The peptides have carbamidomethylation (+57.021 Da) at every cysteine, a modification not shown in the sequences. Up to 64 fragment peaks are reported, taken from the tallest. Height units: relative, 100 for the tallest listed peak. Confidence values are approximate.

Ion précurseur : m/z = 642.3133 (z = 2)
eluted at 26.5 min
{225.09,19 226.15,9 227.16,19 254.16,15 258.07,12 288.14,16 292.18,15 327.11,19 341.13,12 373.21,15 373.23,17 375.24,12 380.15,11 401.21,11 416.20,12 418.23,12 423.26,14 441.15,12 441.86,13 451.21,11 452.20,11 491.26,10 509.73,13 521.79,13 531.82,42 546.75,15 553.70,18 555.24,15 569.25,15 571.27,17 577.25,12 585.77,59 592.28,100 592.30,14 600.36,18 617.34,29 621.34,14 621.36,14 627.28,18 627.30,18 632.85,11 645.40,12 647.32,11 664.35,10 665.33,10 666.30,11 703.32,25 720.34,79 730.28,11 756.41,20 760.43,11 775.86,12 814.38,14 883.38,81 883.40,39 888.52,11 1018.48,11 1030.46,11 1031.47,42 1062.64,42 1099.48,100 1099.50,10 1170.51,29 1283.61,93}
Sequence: IAS[Dehydrated]FYQSCTPK
Confidence: probable
Molecular formula: C58H86N14O17S | Calculated mass: 1282.6016 Da | Precursor error: +8.1 ppm | Intensity explained: 40% | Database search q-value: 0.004 | Source protein: 1-acyl-sn-glycerol-3-phosphate acyltransferase (CCNA_01977, A0A0H3C8N9) | Protein's organism: Caulobacter vibrioides | Measured neutral mass: 1282.612 Da | Residues the ladder does not order: S7-K11
Peak annotations: y5+ (592.28); y9+ (1099.48); precursor+ (1283.61); y6+ (720.34); y10++ (585.77); y7+ (883.40); y10+ (1170.51); y6-NH3+ (703.32); int AS[Dehydrated]F (288.14); y10-NH3++ (577.25); y8+ (1030.46); b4+ (401.21); a3+ (226.15)

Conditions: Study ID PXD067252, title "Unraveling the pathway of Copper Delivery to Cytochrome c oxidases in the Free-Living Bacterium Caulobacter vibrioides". Organism(s): Caulobacter vibrioides NA1000. Conditions of this sample: strain: NA1000; material: whole cells. The enzyme used for digestion was trypsin. Mass spectrometer used: timsTOF Pro.